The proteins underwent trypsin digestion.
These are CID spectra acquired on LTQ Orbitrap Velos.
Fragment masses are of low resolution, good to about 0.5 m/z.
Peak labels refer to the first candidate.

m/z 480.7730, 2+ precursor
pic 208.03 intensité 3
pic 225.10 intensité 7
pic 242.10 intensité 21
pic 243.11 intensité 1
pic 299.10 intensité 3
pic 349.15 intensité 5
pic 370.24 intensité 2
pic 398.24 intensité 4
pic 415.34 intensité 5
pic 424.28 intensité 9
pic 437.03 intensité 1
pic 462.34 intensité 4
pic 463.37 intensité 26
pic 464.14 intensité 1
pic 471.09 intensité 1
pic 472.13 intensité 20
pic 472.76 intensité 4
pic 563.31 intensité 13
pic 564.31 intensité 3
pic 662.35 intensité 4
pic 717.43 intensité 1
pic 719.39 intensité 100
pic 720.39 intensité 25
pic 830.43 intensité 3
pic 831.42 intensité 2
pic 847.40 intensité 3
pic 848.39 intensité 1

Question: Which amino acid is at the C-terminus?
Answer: Lysine, i.e. K.

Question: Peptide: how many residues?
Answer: The peptide has 9 residues.

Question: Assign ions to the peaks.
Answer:
- y_3 +SDK, 349.15
- y_4 +I, 462.34
- y_5 +T, 563.31
- y_6 +V, 662.35
- y_7 +G, 719.39
- y_8 +Q, 847.40
- y_8++, 424.28
- b_2 +LQ, 242.10
- b_3 +G, 299.10
- b_4 +V, 398.24
- y_8-NH3, 830.43
- y_8-H2O++, 415.34
- b_2-NH3, 225.10
- a_4, 370.24
- y_5 13C, 564.31
- y_7 13C, 720.39
- y_8-NH3 13C, 831.42
- y_8 13C, 848.39

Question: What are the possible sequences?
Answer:
#1 LQGVTISDK: 99%

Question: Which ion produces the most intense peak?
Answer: What appears at m/z 719.39 is y_7, namely the last 7 residues (GVTISDK), charge 1+.

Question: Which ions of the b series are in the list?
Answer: b2, b3 and b4.

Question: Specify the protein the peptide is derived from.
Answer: DNA-directed RNA polymerase subunit beta' (rpoC, A0A7W8E2M8, Granulicella aggregans), residues 1227 to 1235; it is shared, with other genes numbering 1.